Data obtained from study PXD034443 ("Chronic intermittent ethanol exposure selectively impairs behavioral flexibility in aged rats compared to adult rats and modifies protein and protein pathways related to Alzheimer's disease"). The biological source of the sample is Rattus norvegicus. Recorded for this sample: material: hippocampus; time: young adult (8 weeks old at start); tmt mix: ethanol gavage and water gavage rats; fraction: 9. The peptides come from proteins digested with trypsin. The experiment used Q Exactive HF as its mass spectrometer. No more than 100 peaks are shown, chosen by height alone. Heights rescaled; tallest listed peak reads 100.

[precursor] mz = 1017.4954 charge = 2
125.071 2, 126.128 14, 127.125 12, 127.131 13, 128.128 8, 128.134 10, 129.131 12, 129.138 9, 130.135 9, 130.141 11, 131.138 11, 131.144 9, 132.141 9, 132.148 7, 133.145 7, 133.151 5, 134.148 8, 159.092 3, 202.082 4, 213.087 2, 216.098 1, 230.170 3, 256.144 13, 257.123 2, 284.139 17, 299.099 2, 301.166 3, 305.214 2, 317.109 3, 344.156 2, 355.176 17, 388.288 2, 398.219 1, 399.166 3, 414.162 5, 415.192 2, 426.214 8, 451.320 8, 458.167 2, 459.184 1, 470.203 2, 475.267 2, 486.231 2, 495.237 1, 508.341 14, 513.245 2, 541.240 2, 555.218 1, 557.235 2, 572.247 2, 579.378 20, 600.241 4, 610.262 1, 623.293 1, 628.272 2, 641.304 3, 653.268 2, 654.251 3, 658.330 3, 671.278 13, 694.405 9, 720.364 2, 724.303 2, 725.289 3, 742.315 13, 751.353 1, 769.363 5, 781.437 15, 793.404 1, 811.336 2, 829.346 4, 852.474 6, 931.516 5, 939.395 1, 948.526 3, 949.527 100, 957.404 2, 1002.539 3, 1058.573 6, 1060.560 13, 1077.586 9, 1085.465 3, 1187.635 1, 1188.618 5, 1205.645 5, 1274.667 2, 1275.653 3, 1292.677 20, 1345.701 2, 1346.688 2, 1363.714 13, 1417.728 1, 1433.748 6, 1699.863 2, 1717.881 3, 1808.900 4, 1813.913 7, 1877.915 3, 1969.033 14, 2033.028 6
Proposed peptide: NSDPWAASQQPASDAGK(tmtpro)
How sure: 99%
Lower-ranked matches: none
Mods: a TMTpro tag on K17
Calculated mass: 2032.9775 Da
Precursor error: -0.6 ppm
Bonds covered: 15 of 16
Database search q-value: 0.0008
Protein: Epsin-2 (Epn2, Q9Z1Z3)
Protein's organism: Rattus norvegicus
Stretches of unproven order: N1-S2
Assigned peaks: {"126.128": "reporter ion", "127.125": "reporter ion", "127.131": "reporter ion", "128.128": "reporter ion", "128.134": "reporter ion", "129.131": "reporter ion", "129.138": "reporter ion", "130.135": "reporter ion", "130.141": "reporter ion", "131.138": "reporter ion", "131.144": "reporter ion", "132.141": "reporter ion", "132.148": "reporter ion", "133.145": "reporter ion", "133.151": "reporter ion", "134.148": "reporter ion", "159.092": "immonium W", "202.082": "b2", "213.087": "internal DP", "216.098": "internal SQ", "256.144": "internal PW-28", "257.123": "internal QQ", "284.139": "internal PW", "299.099": "b3-18", "305.214": "cleaved tag", "317.109": "b3", "344.156": "internal SQQ", "355.176": "internal PWA", "399.166": "internal DPW", "414.162": "b4", "415.192": "internal ASQQ", "426.214": "internal PWAA", "451.320": "y1", "470.203": "internal DPWA", "508.341": "y2", "513.245": "internal PWAAS", "572.247": "a5", "579.378": "y3", "600.241": "b5", "641.304": "internal PWAASQ", "653.268": "b6-18", "654.251": "b6-17", "671.278": "b6", "694.405": "y4", "724.303": "b7-18", "725.289": "b7-17", "742.315": "b7", "781.437": "y5", "811.336": "b8-18", "829.346": "b8", "852.474": "y6", "931.516": "y7-18", "939.395": "b9-18", "949.527": "y7", "957.404": "b9", "1060.560": "y8-17", "1077.586": "y8", "1085.465": "b10", "1187.635": "y9-18", "1188.618": "y9-17", "1205.645": "y9", "1274.667": "y10-18", "1275.653": "y10-17", "1292.677": "y10", "1345.701": "y11-18", "1346.688": "y11-17", "1363.714": "y11", "1417.728": "y12-17", "1699.863": "y14-18", "1717.881": "y14"}